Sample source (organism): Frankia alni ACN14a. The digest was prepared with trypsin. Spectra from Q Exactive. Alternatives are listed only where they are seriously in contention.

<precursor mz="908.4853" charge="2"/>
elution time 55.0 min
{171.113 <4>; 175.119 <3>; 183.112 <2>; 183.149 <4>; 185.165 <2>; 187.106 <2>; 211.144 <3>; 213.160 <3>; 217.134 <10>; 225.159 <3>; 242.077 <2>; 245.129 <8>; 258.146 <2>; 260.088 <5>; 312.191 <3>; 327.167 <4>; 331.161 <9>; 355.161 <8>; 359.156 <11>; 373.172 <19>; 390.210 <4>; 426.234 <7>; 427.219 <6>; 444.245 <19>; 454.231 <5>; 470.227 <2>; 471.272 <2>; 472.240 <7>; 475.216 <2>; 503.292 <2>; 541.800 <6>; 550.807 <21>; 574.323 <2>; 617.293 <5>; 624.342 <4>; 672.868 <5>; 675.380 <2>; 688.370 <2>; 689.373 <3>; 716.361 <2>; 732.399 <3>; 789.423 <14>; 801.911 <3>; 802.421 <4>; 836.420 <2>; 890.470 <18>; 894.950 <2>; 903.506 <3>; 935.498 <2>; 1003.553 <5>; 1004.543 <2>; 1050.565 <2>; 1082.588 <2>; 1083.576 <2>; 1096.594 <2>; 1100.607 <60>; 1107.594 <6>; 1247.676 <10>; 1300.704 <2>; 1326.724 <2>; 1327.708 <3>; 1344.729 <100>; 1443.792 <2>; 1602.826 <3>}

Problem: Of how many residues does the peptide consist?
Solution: 19 residues long.

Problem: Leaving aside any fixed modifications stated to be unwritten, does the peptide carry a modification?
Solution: No modification to report.

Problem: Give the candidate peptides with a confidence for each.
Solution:
  LGSDVPFPLTGGTALGTGR - near certain

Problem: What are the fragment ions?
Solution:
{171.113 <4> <b2>; 175.119 <3> <y1>; 183.112 <2> <unassigned>; 183.149 <4> <internal-PL-CO>; 185.165 <2> <unassigned>; 187.106 <2> <unassigned>; 211.144 <3> <internal-PL>; 213.160 <3> <unassigned>; 217.134 <10> <internal-PF-CO>; 225.159 <3> <unassigned>; 242.077 <2> <internal-GSD-H2O>; 245.129 <8> <internal-PF>; 258.146 <2> <b3>; 260.088 <5> <internal-GSD>; 312.191 <3> <internal-PLT>; 327.167 <4> <unassigned>; 331.161 <9> <unassigned>; 355.161 <8> <b4-H2O>; 359.156 <11> <internal-GSDV>; 373.172 <19> <b4>; 390.210 <4> <y4>; 426.234 <7> <internal-PLTGG>; 427.219 <6> <unassigned>; 444.245 <19> <a5>; 454.231 <5> <b5-H2O>; 470.227 <2> <unassigned>; 471.272 <2> <unassigned>; 472.240 <7> <b5>; 475.216 <2> <unassigned>; 503.292 <2> <y5>; 541.800 <6> <y12-H2O++>; 550.807 <21> <y12++>; 574.323 <2> <unassigned>; 617.293 <5> <unassigned>; 624.342 <4> <y13++>; 672.868 <5> <y14++>; 675.380 <2> <y7>; 688.370 <2> <a7>; 689.373 <3> <unassigned>; 716.361 <2> <b7>; 732.399 <3> <y8>; 789.423 <14> <y9>; 801.911 <3> <unassigned>; 802.421 <4> <unassigned>; 836.420 <2> <unassigned>; 890.470 <18> <y10>; 894.950 <2> <unassigned>; 903.506 <3> <unassigned>; 935.498 <2> <unassigned>; 1003.553 <5> <y11>; 1004.543 <2> <unassigned>; 1050.565 <2> <unassigned>; 1082.588 <2> <y12-H2O>; 1083.576 <2> <y12-NH3>; 1096.594 <2> <unassigned>; 1100.607 <60> <y12>; 1107.594 <6> <unassigned>; 1247.676 <10> <y13>; 1300.704 <2> <unassigned>; 1326.724 <2> <y14-H2O>; 1327.708 <3> <y14-NH3>; 1344.729 <100> <y14>; 1443.792 <2> <y15>; 1602.826 <3> <unassigned>}

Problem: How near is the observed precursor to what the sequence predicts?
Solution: The theoretical m/z is 908.4836, which gives an error of +1.9 ppm.